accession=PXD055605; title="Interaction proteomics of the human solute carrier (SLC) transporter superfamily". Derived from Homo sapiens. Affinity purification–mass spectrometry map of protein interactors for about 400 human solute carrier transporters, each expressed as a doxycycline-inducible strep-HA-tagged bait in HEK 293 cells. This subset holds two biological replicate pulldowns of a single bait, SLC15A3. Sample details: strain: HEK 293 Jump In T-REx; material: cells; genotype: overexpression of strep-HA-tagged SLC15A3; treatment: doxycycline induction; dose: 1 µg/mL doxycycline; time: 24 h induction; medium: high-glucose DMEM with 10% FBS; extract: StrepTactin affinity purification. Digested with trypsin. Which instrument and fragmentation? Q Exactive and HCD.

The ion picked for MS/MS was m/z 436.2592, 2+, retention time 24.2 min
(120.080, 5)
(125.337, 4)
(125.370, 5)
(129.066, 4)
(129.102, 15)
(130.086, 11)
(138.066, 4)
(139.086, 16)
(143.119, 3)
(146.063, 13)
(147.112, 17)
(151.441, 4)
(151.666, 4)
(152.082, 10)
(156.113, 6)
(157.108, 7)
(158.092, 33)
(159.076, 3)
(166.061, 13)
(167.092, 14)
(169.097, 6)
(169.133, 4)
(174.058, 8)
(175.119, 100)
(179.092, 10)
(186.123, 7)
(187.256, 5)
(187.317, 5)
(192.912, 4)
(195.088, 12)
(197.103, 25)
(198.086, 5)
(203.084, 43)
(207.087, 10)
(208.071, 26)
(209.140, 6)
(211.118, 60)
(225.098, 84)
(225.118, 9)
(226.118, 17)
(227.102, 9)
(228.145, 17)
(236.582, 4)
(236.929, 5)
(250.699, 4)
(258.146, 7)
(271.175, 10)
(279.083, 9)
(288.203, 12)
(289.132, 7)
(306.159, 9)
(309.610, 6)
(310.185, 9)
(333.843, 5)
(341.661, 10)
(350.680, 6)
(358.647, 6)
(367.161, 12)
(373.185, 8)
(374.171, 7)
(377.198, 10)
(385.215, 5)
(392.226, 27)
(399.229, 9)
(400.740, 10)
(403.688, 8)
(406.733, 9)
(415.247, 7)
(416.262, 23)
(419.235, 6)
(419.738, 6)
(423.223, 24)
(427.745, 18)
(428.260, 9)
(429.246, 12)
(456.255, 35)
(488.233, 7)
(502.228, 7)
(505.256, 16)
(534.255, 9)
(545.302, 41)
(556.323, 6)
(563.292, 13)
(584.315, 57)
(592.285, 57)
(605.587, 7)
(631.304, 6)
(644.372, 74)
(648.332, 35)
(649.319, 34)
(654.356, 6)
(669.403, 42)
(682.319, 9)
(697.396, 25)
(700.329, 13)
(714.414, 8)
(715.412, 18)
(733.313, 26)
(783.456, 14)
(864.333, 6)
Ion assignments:
- y1, 175.119
- y2, 288.203
- y3, 416.262
- y4, 545.302
- y5, 644.372
- y6 2+, 400.740
- b2, 228.145
- b4, 456.255
- b5, 584.315
- b6, 697.396
- y1-H2O, 157.108
- y1-NH3, 158.092
- y2-NH3, 271.175
- y6-NH3 2+, 392.226
- b2-NH3, 211.118
- b3-NH3, 310.185
- a4, 428.260
- a5, 556.323
- a6, 669.403
- parent-NH3 2+, 427.745
Match: ARVEQLR
Confidence: probable, 90%
Lower-ranked matches: none close
Modified residues: none | Calculated mass: 870.5035 Da | Observed mass: 870.504 Da | Order not fixed by the main ion series: none